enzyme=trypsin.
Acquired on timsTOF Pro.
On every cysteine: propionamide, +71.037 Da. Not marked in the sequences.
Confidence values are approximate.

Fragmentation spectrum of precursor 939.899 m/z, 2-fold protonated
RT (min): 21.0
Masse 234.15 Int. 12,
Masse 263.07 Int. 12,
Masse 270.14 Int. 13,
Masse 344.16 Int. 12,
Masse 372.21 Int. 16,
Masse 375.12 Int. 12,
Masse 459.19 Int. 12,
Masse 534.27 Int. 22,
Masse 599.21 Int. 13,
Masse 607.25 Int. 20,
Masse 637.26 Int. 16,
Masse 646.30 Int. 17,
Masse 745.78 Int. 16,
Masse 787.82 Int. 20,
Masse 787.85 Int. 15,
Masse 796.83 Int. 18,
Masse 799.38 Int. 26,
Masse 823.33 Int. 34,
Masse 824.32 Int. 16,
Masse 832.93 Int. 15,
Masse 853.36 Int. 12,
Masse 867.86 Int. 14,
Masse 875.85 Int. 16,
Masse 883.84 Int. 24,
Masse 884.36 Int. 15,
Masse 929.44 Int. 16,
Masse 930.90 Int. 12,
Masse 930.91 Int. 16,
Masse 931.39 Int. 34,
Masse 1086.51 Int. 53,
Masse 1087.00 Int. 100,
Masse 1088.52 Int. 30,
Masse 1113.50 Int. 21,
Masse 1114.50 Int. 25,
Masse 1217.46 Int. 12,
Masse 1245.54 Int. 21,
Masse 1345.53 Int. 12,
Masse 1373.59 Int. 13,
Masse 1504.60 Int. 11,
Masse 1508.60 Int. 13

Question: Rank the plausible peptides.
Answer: {"LCSMEMGQEHQYHSK": "firm, 99%"}

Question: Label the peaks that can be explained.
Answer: 234.15 -> y2 | 534.27 -> y4 | 799.38 -> y6 | 1113.50 -> y9 | 1373.59 -> y11 | 1217.46 -> b10 | 1345.53 -> b11 | 1508.60 -> b12 | 823.33 -> b13++ | 787.82 -> y13-NH3++ | 930.90 -> parent-H2O++ | 931.39 -> parent-NH3++ | 1114.50 -> y9 isotope

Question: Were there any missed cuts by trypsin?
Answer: Zero.